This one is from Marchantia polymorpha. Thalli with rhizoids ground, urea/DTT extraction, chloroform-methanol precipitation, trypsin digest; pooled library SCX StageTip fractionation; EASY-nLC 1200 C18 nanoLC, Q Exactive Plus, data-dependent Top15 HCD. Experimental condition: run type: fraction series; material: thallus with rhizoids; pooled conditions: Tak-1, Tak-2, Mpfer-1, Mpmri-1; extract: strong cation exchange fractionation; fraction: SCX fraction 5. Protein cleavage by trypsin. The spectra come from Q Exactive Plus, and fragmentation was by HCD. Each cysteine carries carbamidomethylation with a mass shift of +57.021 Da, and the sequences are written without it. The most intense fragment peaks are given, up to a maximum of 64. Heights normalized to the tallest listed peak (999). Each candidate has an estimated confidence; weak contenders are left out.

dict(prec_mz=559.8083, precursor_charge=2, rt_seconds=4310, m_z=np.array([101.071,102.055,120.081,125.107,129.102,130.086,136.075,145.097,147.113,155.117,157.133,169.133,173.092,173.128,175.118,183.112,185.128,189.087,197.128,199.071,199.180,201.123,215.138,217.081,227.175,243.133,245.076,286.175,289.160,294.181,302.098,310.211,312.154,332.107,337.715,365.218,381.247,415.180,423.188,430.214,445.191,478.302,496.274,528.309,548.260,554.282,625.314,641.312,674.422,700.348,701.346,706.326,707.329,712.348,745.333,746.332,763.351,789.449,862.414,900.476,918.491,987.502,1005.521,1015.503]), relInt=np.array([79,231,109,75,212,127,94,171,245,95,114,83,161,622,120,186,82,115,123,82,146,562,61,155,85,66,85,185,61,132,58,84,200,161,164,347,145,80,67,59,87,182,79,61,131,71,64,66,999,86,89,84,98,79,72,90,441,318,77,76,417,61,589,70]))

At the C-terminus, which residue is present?
Lysine, K.

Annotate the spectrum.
{"102.055": "immonium E", "120.081": "immonium F", "129.102": "y1-18", "130.086": "y1-17", "147.113": "y1", "157.133": "int(IA-28)", "169.133": "int(PV-28)", "173.128": "a2", "183.112": "b2-18", "185.128": "int(IA)", "189.087": "int(SE-28)", "197.128": "int(PV)", "199.071": "int(SE-18)", "201.123": "b2", "217.081": "int(SE)", "245.076": "int(ED)", "294.181": "y2", "310.211": "int(PVI)", "312.154": "b3-18", "332.107": "int(SED)", "337.715": "y6^2", "365.218": "y3", "381.247": "int(PVIA)", "445.191": "b4", "478.302": "y4", "641.312": "b6", "674.422": "y6", "789.449": "y7", "900.476": "y8-18", "918.491": "y8", "1005.521": "y9"}

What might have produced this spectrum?
LSEDPVIAFK
Match probability: 0.99
Further peaks fit a co-eluting peptide: TAIIEGDIVGGTCVNR (3+), giving b2 173.092, y1 175.118, b3 286.175, y2 289.160, y4 548.260, b7 700.348, y6 706.326, y7 763.351, y8 862.414